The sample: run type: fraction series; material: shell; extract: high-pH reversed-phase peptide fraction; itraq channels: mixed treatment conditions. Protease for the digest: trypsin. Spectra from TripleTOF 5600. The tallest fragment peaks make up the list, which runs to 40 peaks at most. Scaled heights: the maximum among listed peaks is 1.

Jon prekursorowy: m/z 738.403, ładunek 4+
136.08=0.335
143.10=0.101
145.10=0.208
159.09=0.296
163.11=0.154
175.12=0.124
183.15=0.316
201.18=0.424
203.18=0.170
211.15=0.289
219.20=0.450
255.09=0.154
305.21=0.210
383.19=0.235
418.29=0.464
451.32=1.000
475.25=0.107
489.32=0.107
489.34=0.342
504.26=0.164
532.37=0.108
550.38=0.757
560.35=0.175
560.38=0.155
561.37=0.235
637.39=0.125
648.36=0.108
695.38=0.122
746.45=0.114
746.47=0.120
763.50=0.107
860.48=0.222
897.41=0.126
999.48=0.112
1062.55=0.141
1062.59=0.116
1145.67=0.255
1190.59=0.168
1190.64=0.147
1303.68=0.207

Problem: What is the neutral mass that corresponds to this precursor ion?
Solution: 2949.583 Da; that is (m/z − 1.00728) times 4.

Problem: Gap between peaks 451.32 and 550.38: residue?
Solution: The difference is 99.06, which corresponds to valine (V), residue mass 99.07.

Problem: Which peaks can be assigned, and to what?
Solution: 451.32 (y1+ +K[iTRAQ8plex]), 550.38 (y2+ +V), 763.50 (y4+ +NV), 1145.67 (y8+), 418.29 (b1+ +[iTRAQ8plex]-I), 489.34 (b2+ +A), 746.45 (b4+ +AW), 860.48 (b5+ +N), 1062.55 (b7+ +SD), 1190.59 (b8+ +Q), 1303.68 (b9+ +L), 746.47 (y4-NH3+), 532.37 (a3+), 383.19 (internal-PGLD), 136.08 (imm Y), 159.09 (imm W), 305.21 (whole tag)

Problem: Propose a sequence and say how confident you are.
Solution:
* [iTRAQ8plex]-IAAWNSDQLPIYEPGLDNVVK[iTRAQ8plex] [confident, 99%]

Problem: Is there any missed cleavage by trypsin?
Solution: Zero missed sites.

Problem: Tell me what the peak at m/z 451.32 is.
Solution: For m/z 451.32, the assignment is y1+: the last residue (K), charge 1+.